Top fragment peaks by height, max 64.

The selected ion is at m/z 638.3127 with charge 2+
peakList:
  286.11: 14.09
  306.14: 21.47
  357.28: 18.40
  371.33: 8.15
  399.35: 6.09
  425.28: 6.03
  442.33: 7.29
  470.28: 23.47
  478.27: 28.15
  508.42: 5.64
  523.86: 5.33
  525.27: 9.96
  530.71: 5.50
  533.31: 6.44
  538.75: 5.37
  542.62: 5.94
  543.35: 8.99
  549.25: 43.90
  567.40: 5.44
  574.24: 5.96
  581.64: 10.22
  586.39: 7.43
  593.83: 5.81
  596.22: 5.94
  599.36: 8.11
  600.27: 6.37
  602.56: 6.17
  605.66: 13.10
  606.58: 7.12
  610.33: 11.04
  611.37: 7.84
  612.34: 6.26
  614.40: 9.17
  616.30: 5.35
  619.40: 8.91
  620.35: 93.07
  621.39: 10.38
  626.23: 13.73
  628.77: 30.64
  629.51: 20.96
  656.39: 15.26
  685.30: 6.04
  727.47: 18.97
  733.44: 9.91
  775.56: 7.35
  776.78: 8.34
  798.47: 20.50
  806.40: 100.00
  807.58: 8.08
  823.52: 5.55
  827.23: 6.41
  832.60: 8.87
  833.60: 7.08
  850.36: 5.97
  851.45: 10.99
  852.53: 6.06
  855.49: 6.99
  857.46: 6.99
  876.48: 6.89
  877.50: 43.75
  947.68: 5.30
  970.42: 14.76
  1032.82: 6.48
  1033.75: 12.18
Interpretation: IGDLAWAAGDMR
Match confidence: 0.99
Modified residues: none
Monoisotopic mass: 1274.6078 Da
Precursor mass error: +2.4 ppm
Share of listed intensity explained: 58%
Bonds covered: 8 of 11
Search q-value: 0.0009
Observed mass: 1274.611 Da
Fragment ions: b3 = 286.11 | y2 = 306.14 | a4 = 371.33 | b4 = 399.35 | a5 = 442.33 | b5 = 470.28 | y4 = 478.27 | y5 = 549.25 | y6 = 620.35 | y6 isotope = 621.39 | p-H2O^2 = 629.51 | b6 = 656.39 | b7 = 727.47 | b8 = 798.47 | y7 = 806.40 | y7 isotope = 807.58 | b9 = 855.49 | y8 = 877.50 | b10 = 970.42

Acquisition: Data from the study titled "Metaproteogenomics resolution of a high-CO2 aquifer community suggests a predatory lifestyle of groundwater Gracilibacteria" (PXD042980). Sample details: organism: groundwater microbial community; material: filtered groundwater biomass; setting: high-CO2 cold-water geyser groundwater; extract: SDS protein extract, in-gel tryptic digest. Digestion was done with trypsin. Peptides were fragmented with CID and the spectra were recorded on LTQ Orbitrap Elite. Fragment tolerance: 0.5 m/z.